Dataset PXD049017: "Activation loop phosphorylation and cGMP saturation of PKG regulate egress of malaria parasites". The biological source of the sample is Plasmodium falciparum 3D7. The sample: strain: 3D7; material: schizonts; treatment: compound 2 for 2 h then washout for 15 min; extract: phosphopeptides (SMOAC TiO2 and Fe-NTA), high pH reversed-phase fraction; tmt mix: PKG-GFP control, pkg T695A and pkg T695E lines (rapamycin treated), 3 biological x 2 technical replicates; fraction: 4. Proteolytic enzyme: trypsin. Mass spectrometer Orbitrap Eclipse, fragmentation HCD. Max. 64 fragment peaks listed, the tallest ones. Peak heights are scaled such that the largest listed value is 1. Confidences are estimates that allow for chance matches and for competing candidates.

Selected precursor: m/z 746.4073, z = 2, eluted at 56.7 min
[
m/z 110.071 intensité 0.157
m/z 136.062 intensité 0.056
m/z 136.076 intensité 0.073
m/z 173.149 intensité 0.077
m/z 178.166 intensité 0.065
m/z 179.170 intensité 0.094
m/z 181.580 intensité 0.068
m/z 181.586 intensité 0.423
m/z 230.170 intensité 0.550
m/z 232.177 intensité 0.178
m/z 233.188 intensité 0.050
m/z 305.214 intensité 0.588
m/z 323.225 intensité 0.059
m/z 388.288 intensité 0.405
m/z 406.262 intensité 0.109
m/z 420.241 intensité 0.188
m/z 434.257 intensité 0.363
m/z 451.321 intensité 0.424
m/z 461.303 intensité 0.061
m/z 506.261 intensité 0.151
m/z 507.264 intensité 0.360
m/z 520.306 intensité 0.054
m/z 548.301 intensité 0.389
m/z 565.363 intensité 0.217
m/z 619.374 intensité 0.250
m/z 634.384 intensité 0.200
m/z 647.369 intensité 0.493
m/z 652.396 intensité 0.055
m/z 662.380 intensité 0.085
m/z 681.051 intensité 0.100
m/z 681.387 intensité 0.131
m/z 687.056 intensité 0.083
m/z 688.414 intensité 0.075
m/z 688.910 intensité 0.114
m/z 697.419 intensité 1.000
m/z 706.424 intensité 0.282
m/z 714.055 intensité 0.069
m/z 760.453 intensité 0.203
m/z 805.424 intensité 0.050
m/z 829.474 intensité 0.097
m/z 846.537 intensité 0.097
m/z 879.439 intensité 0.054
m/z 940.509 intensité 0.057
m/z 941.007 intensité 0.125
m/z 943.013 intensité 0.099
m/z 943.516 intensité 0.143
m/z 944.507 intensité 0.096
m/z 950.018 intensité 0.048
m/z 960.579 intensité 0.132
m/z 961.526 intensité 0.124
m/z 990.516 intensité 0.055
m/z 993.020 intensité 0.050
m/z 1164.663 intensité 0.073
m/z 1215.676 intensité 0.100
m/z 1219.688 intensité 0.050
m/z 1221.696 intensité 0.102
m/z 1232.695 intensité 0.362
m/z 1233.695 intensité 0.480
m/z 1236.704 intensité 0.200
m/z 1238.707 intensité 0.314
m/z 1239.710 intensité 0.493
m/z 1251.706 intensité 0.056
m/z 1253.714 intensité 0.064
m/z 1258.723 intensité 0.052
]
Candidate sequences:
* [TMTpro]-ENVIS[Phospho]NK[TMTpro]	0.99
Elemental formula: C49[13C]14H109N12[15N]4O22P; Monoisotopic mass: 1490.7991 Da; Intensity explained: 41%; Cleavages seen: 6 of 6; Order taken from the database: none
Annotation: [(305.214, "intact tag"), (406.262, "a1"), (434.257, "b1"), (451.321, "y1"), (520.306, "a2"), (548.301, "b2"), (565.363, "y2"), (619.374, "a3"), (634.384, "y3-H3PO4"), (647.369, "b3"), (697.419, "precursor-H3PO4²⁺"), (760.453, "b4"), (829.474, "b5-H3PO4"), (846.537, "y5-H3PO4"), (943.516, "b6-H3PO4"), (944.507, "y5"), (960.579, "y6-H3PO4")]